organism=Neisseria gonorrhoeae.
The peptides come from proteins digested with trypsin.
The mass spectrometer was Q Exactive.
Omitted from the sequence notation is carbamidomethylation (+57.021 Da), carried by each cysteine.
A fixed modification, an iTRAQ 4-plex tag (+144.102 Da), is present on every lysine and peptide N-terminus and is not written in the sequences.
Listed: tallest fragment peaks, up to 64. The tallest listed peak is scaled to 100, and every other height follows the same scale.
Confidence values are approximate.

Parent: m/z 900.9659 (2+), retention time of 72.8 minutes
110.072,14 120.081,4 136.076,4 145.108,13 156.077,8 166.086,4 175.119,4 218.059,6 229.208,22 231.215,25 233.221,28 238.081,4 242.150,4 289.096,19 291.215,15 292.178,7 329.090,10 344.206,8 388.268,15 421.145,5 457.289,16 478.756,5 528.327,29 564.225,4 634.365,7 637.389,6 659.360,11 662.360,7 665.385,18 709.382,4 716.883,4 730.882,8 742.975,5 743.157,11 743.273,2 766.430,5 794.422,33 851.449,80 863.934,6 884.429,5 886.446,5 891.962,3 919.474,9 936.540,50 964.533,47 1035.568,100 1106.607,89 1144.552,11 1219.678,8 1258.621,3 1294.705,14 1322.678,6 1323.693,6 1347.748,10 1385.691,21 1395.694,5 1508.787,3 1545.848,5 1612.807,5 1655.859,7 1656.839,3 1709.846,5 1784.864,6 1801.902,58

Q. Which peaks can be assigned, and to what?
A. 1035.57 b9 | 1106.61 b10 | 851.45 b7 | 936.54 a8 | 964.53 b8 | 794.42 b6 | 528.33 b4 | 289.10 int QC | 665.39 b5 | 457.29 b3 | 110.07 immonium H | 145.11 whole tag | 1347.75 b12 | 344.21 b2 | 637.39 a5 | 218.06 int CG | 766.43 a6 | 166.09 y1 | 120.08 immonium F | 242.15 int QL | 891.96 parent-H2O++

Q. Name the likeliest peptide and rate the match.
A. AQLAHEGIAAIQCGAF [0.99]

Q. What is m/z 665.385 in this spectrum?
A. m/z 665.385: b5, the first 5 residues (AQLAH), charge 1+.

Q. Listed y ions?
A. y1.